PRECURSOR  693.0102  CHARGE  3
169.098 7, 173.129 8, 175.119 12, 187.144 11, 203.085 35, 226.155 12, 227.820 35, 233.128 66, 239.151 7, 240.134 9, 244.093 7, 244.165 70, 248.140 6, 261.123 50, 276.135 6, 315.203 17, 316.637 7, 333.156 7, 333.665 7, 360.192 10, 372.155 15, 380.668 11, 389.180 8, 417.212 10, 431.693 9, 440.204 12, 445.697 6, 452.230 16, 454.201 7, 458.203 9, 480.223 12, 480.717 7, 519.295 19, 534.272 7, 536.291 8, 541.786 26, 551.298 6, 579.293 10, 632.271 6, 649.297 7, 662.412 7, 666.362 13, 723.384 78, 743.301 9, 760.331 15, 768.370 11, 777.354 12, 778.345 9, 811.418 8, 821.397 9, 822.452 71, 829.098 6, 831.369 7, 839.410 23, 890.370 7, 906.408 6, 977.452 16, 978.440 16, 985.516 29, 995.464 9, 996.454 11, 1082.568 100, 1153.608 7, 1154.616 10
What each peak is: y2 244.17, y3 315.20, y5 519.30, y6 666.36, y7 723.38, y8 822.45, y9 985.52, y10 1082.57, y10^2 541.79, y11 1153.61, b5 649.30, b6 777.35, b6^2 389.18, b8 995.46, y2-H2O 226.16, b2-H2O 239.15, b2-NH3 240.13, b5-NH3 632.27, b5-NH3^2 316.64, b6-NH3 760.33, b6-NH3^2 380.67, b7-H2O 906.41, b7-NH3^2 454.20, b8-H2O 977.45, b8-NH3 978.44, internal-AP 169.10, internal-PY-CO 233.13, internal-QF-CO 248.14, internal-PY 261.12, internal-QF 276.14, internal-PYV 360.19, internal-PYVG 417.21
Hits:
1. QKYDNQFAPYVGFGFAPK [0.99]
Monoisotopic mass: 2076.0105 Da | Error: -0.8 ppm | Bonds covered: 11 of 17 | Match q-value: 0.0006 | Precursor neutral mass: 2076.009 Da

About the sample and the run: The peptides come from proteins digested with trypsin. The measurements were made on Orbitrap Exploris 240.